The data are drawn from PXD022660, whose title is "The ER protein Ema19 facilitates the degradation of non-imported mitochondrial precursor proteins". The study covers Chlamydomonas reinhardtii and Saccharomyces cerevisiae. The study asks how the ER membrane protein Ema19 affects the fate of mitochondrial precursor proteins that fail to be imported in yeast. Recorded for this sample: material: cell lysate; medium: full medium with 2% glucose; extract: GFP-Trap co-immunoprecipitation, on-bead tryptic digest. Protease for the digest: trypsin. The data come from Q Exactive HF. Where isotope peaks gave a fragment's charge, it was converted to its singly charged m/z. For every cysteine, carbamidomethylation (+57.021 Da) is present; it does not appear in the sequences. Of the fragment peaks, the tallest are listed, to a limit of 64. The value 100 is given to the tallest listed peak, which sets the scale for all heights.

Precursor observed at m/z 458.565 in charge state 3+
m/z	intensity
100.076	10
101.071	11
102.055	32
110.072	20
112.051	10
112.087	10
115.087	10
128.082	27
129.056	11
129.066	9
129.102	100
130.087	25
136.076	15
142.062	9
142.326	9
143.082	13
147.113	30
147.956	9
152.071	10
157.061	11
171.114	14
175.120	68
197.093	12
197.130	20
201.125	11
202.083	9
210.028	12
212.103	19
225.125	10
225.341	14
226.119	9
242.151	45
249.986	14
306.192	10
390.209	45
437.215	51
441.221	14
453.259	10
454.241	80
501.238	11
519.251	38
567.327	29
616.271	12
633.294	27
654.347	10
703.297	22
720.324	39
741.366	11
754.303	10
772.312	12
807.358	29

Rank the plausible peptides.
KPNNLSSNENTR [firm]

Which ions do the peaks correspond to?
102.055  imm(E)
112.087  imm(R-NH3)
175.120  y1+
201.125  internal LS
202.083  internal SN
212.103  internal PN
390.209  y3+
437.215  b4-NH3+
454.241  b4+
501.238  y4-H2O+
519.251  y4+
567.327  b5+
616.271  y5-NH3+
633.294  y5+
703.297  y6-NH3+
720.324  y6+
807.358  y7+

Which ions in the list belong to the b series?
b4 and b5.

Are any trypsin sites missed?
None present.